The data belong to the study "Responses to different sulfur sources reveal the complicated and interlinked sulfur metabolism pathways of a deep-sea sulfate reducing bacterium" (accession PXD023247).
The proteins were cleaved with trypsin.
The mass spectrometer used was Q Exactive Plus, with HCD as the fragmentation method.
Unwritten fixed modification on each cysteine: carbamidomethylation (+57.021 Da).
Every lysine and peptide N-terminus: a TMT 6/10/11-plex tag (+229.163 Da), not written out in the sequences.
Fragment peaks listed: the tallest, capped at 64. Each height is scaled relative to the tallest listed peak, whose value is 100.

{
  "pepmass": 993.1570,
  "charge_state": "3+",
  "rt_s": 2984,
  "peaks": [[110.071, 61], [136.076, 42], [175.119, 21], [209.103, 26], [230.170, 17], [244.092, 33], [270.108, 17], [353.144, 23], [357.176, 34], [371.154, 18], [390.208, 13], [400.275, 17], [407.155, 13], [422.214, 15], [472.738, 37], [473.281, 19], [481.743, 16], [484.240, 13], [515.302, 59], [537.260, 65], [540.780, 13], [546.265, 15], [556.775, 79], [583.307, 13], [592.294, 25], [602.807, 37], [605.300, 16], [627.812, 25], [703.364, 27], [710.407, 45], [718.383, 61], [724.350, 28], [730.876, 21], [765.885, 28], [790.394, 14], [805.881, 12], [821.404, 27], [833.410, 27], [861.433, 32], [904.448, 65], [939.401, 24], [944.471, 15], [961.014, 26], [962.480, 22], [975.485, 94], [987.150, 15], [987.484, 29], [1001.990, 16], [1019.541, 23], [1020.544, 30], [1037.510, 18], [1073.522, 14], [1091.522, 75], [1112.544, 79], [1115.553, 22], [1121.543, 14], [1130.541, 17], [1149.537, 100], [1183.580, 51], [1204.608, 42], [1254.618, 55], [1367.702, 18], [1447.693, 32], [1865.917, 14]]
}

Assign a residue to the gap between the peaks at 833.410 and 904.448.
A difference of 71.038 is observed; it matches alanine (A), residue mass 71.037.

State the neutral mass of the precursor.
2976.449 Da, i.e. (m/z − 1.00728) × 3.

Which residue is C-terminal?
Arginine, written R.

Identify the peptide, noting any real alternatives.
GIDGMSATEIQDYLAAHAADLNTSAGR (99%)

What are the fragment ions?
975.485 -> y10; 1112.544 -> y11; 556.775 -> y11++; 1091.522 -> b9; 904.448 -> y9; 718.383 -> y7; 110.071 -> immonium H; 515.302 -> b3; 1254.618 -> y13; 1183.580 -> y12; 136.076 -> immonium Y; 1204.608 -> b10; 357.176 -> int IQD; 244.092 -> int QD; 1447.693 -> b12; 861.433 -> b7; 987.484 -> precursor-NH3+++; 765.885 -> y15++; 703.364 -> b5; 833.410 -> y8; 209.103 -> int AH; 627.812 -> y13++; 592.294 -> y12++; 962.480 -> b8; 175.119 -> y1; 1037.510 -> b18++; 1367.702 -> y14; 230.170 -> cleaved tag; 400.275 -> b2; 1130.541 -> b20++; 605.300 -> y6; 1001.990 -> b17++; 987.150 -> precursor-H2O+++; 944.471 -> b8-H2O; 1121.543 -> b20-H2O++; 1865.917 -> b16; 790.394 -> b6; 1073.522 -> b9-H2O; 390.208 -> y4; 407.155 -> int QDY

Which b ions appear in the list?
b2, b3, b5, b6, b7, b8, b9, b10, b12, b16, b17, b18 and b20.

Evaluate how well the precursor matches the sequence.
The theoretical m/z is 993.1556, which gives an error of +1.4 ppm.

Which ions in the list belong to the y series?
y1, y4, y6, y7, y8, y9, y10, y11, y12, y13, y14 and y15.